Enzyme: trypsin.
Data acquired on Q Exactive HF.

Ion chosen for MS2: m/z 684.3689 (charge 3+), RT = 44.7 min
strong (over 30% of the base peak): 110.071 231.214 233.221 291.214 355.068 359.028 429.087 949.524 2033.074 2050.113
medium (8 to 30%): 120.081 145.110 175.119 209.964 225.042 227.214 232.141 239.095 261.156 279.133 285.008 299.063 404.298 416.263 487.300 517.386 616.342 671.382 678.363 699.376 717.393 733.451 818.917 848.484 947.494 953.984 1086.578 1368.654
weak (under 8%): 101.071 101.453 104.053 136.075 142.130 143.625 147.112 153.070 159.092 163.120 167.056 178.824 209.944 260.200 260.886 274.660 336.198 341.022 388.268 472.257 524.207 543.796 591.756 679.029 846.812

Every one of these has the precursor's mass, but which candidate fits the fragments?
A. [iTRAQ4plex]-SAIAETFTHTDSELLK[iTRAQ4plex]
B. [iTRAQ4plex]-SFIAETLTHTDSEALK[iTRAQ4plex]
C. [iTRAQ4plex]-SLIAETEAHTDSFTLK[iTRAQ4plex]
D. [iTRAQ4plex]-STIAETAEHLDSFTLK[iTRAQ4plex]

Option A.

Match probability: 99%
Assigned peaks: 291.214: y(1) | 404.298: y(2) | 517.386: y(3) | 733.451: y(5) | 848.484: y(6) | 949.524: y(7) | 1086.578: y(8) | 543.796: y(8)++ | 232.141: b(1) | 416.263: b(3) | 487.300: b(4) | 616.342: b(5) | 717.393: b(6) | 699.376: b(6)-H2O | 947.494: b(8)-H2O | 388.268: a(3) | 678.363: prec-H2O+++ | 110.071: immonium H | 120.081: immonium F | 145.110: cleaved tag